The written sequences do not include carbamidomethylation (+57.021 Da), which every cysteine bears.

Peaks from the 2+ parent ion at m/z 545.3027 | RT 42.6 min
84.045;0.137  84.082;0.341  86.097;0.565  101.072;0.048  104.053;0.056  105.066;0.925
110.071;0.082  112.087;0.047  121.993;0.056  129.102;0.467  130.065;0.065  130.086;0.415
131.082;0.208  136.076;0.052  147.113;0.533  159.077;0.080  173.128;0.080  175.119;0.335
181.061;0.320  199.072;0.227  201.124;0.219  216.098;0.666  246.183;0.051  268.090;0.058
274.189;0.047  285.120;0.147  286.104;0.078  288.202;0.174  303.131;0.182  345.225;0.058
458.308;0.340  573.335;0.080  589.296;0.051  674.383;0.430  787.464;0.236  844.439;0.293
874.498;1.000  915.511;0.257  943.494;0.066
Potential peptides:
* SQSLTDLAVR 0.90
Modifications: none
Formula: C45H80N14O17
Bond coverage: 8 of 9
Neutral mass: 1088.591 Da
Order taken from the database: S1-Q2
Marked peaks: 175.119: y1 +R; 274.189: y2 +V; 345.225: y3 +A; 458.308: y4 +L; 573.335: y5 +D; 674.383: y6 +T; 787.464: y7 +L; 874.498: y8 +S; 216.098: b2 +SQ; 303.131: b3 +S; 199.072: b2-NH3; 285.120: b3-H2O; 286.104: b3-NH3; 173.128: int(SL-CO); 201.124: int(SL); 84.045: Imm-Q-NH3; 86.097: Imm-L/I; 101.072: Imm-Q; 112.087: Imm-R-NH3

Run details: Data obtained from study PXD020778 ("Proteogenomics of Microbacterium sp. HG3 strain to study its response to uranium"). The sample comes from Microbacterium sp. Sample details: strain: HG3. The digesting enzyme was trypsin. The instrument in this experiment was Q Exactive HF.